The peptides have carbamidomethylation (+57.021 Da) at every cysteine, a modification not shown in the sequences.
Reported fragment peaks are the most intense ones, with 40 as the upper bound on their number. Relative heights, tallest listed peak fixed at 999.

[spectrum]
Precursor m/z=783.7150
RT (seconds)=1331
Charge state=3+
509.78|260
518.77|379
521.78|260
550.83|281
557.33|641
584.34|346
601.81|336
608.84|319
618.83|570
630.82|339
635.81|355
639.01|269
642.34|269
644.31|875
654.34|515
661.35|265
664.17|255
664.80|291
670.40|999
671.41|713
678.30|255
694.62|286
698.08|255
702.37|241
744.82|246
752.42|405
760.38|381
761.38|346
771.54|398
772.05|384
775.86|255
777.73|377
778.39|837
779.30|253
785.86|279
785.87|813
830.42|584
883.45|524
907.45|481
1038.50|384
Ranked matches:
* SRDVVICPDASLEDAKKEGPY (90%)
Chemical formula: C100H161N27O36S; Calculated monoisotopic mass: 2348.1318 Da; Intensity explained: 31%; Bond coverage: 5 of 20; Protein match: Parkinson disease protein 7 (PARK7, Q99497); Stretches of unproven order: S1-I6, P8-D9, S11-E13, D14-Y21
Peak assignments: 907.45 is y8, 618.83 is y11++, 654.34 is y12++, 760.38 is y14++, 670.40 is b6, 830.42 is b7, 521.78 is b9++, 642.34 is a6, 557.33 is b5 or b10++, 777.73 is prec-H2O+++

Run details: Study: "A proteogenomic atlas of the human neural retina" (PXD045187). The sample is from Homo sapiens. Retina homogenised, reduced/alkylated, in-solution digestion with trypsin, chymotrypsin or LysC+AspN; Evosep One C18 (30 samples/day), timsTOF Pro 2, positive mode dda-PASEF. Conditions of this sample: material: neural retina; clinical group: healthy (no visual impairment). Peptides were produced with chymotrypsin as the protease. The spectra were recorded on timsTOF Pro 2. Fragment m/z values are accurate only to about 0.5.